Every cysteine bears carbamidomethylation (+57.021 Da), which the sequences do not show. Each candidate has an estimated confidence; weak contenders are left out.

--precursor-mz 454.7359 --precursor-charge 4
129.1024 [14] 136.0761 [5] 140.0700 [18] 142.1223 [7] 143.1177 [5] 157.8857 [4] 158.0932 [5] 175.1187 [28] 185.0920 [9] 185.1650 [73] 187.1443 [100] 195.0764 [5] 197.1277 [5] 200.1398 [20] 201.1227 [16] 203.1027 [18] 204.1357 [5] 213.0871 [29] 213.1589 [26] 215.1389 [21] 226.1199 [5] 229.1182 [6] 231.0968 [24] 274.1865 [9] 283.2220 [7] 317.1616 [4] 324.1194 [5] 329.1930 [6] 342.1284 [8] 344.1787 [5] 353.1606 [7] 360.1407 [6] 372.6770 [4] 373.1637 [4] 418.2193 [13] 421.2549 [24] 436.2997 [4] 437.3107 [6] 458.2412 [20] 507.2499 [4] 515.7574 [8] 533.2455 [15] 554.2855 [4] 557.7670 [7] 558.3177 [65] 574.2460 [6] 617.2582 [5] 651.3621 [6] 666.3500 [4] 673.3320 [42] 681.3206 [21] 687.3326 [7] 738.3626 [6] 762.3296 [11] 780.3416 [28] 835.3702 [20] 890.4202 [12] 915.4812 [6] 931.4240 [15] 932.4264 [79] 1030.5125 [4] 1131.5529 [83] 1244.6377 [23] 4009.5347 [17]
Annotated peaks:
- 175.1187: y(1) +R
- 274.1865: y(2) +V
- 421.2549: y(3) +F
- 558.3177: y(4) +H
- 673.3320: y(5) +D
- 915.4812: y(7) +NK
- 458.2412: y(7)(2+)
- 1030.5125: y(8) +D
- 515.7574: y(8)(2+)
- 344.1787: y(8)(3+)
- 1131.5529: y(9) +T
- 1244.6377: y(10) +I
- 687.3326: y(11)(2+) +E
- 213.1589: b(2) +LV
- 158.0932: y(1)-NH3
- 507.2499: y(8)-NH3(2+)
- 557.7670: y(9)-NH3(2+)
- 554.2855: b(5)-H2O
- 185.1650: a(2)
- 187.1443: internal-IT-CO
- 197.1277: internal-IT-H2O
- 201.1227: internal-VE-CO
- 203.1027: internal-ET-CO
- 213.0871: internal-ET-H2O
- 215.1389: internal-IT
- 229.1182: internal-VE
- 231.0968: internal-ET
- 342.1284: internal-ETE-H2O
- 360.1407: internal-ETE
Possible peptides:
1) LVETEITDNKDHFVR | 0.99
Modifications: none
Chemical formula: C79H126N22O27
Calculated monoisotopic mass: 1814.9163 Da
Precursor error: -1.0 ppm
Share of listed intensity explained: 63%
Bond coverage: 11 of 14
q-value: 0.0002
Organism: Verticillium dahliae
Measured neutral mass: 1814.914 Da
Residues the ladder does not order: L1-V2, E3-T4, N9-K10

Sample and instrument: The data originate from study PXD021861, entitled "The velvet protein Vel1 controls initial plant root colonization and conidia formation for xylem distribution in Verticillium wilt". Sample organism: Verticillium dahliae JR2. Sample conditions: strain: JR2; material: mycelium; medium: potato dextrose medium; time: 72 h growth; extract: GFP-Trap affinity pull-down. Proteins were digested with trypsin. Data were collected on Q Exactive HF. Multiply charged fragments may be listed at their singly charged m/z, since the data were charge-deconvoluted.